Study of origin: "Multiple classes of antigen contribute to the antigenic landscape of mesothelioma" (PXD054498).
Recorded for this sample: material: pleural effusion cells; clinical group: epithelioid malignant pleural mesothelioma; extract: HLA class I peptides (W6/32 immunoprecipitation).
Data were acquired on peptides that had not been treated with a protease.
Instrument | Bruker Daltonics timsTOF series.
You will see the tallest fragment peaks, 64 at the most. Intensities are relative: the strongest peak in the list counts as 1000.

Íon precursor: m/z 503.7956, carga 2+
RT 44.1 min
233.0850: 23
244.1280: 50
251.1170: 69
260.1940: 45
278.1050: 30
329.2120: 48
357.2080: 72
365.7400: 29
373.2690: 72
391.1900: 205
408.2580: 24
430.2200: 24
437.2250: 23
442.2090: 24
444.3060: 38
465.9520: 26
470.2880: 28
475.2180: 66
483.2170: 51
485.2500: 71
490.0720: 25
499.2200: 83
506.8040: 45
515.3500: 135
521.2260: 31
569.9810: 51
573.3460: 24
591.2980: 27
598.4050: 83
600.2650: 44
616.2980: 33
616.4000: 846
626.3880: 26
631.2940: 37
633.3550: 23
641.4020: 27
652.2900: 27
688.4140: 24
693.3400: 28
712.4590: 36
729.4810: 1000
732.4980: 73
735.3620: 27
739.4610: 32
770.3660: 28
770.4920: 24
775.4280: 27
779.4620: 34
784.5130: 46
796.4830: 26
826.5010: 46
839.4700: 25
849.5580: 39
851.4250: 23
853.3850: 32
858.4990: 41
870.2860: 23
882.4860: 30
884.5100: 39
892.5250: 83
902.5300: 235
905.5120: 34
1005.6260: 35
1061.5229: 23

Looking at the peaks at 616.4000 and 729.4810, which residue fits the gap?
The residue mass of leucine or isoleucine (L/I) is 113.0841, which matches the gap of 113.0810.

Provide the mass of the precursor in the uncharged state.
M = (m/z − 1.00728) × 2 = 1005.577 Da.

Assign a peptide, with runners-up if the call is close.
NYITAALKL
Confidence: confident

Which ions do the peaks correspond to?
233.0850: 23 none
244.1280: 50 internal TAA
251.1170: 69 none
260.1940: 45 y2
278.1050: 30 b2
329.2120: 48 none
357.2080: 72 internal ITAA
365.7400: 29 none
373.2690: 72 y3
391.1900: 205 b3
408.2580: 24 none
430.2200: 24 none
437.2250: 23 none
442.2090: 24 none
444.3060: 38 y4
465.9520: 26 none
470.2880: 28 none
475.2180: 66 b4-NH3
483.2170: 51 none
485.2500: 71 none
490.0720: 25 none
499.2200: 83 none
506.8040: 45 none
515.3500: 135 y5
521.2260: 31 none
569.9810: 51 none
573.3460: 24 none
591.2980: 27 none
598.4050: 83 y6-H2O
600.2650: 44 none
616.2980: 33 b6-H2O
616.4000: 846 y6
626.3880: 26 none
631.2940: 37 none
633.3550: 23 none
641.4020: 27 none
652.2900: 27 none
688.4140: 24 none
693.3400: 28 none
712.4590: 36 y7-NH3
729.4810: 1000 y7
732.4980: 73 none
735.3620: 27 none
739.4610: 32 none
770.3660: 28 none
770.4920: 24 none
775.4280: 27 none
779.4620: 34 none
784.5130: 46 none
796.4830: 26 none
826.5010: 46 none
839.4700: 25 none
849.5580: 39 none
851.4250: 23 none
853.3850: 32 none
858.4990: 41 b8-NH3
870.2860: 23 none
882.4860: 30 none
884.5100: 39 none
892.5250: 83 y8
902.5300: 235 none
905.5120: 34 none
1005.6260: 35 none
1061.5229: 23 none

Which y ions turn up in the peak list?
y2, y3, y4, y5, y6, y7 and y8.

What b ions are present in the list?
b2 and b3.

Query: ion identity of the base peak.
Peak m/z 729.4810 -> y7: the last 7 residues (ITAALKL), charge 1+.

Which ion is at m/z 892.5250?
You are looking at y8 at m/z 892.5250, which corresponds to the last 8 residues (YITAALKL), charge 1+.